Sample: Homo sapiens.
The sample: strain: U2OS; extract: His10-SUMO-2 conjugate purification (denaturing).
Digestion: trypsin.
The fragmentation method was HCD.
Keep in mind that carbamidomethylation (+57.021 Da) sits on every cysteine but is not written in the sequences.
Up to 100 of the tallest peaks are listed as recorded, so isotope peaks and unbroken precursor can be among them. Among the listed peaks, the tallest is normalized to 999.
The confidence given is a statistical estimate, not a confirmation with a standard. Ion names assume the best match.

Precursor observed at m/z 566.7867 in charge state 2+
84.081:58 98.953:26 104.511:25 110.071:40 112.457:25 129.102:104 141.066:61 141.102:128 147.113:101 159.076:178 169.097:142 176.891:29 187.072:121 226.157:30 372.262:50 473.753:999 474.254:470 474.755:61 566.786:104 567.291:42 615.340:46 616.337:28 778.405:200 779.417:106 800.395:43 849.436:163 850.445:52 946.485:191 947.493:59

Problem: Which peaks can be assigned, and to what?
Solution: 147.113 y1 +K | 372.262 y3 +PK | 615.340 y5 +EN | 778.405 y6 +Y | 849.436 y7 +A | 946.485 y8 +P | 473.753 y8++ | 187.072 b2 +GE | 129.102 y1-H2O | 159.076 a2 | 566.786 p++ | 141.102 PA-CO internal | 169.097 PA internal | 84.081 immonium K-NH3 | 474.254 y8++ isotope | 474.755 y8++ 2nd isotope | 567.291 p++ isotope | 850.445 y7 isotope | 947.493 y8 isotope

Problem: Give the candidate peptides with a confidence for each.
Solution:
1. GEPAYENPKK | 99%

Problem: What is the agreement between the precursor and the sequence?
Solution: Calc. m/z 566.7853, error +2.5 ppm.

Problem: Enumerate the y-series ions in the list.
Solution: y1, y3, y5, y6, y7 and y8.

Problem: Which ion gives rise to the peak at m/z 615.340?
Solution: At m/z 615.340 the ion is y5, which denotes the last 5 residues (ENPKK), charge 1+.

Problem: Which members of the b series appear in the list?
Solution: b2.